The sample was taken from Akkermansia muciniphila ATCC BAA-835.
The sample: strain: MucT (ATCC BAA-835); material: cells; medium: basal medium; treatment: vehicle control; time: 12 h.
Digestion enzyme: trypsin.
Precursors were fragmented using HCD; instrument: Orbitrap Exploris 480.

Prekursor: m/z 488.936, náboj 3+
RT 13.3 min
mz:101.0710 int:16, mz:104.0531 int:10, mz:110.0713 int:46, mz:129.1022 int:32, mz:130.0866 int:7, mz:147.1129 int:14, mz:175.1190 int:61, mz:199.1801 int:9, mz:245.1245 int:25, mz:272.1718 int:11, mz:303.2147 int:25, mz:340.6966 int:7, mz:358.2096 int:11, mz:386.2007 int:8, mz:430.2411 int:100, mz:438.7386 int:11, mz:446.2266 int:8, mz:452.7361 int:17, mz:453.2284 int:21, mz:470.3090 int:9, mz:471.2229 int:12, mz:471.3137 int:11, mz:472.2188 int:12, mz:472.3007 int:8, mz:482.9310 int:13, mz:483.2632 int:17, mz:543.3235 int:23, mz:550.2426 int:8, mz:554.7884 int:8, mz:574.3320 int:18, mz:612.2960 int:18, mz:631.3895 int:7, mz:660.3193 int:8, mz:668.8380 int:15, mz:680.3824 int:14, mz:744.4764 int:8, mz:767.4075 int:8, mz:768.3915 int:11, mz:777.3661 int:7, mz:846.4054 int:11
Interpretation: QTKDGAALHIPASR (90%)
Mods: none | Molecular formula: C62H105N21O20 | Matched intensity: 57% | Backbone bonds with an ion: 5 of 13 | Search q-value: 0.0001 | Protein: DUF58 domain-containing protein (Amuc_2120, B2UPQ1) | Position in protein: 130-143 | Neutral mass: 1463.786 Da
Annotation:
175.1190 y_1
430.2411 y_4
543.3235 y_5
680.3824 y_6
340.6966 y_6++
358.2096 b_3
245.1245 y_2-NH3
767.4075 b_8-H2O
768.3915 b_8-NH3
452.7361 b_9-H2O++
453.2284 b_9-NH3++
101.0710 a_1
482.9310 precursor-H2O+++
483.2632 precursor-NH3+++
110.0713 imm. H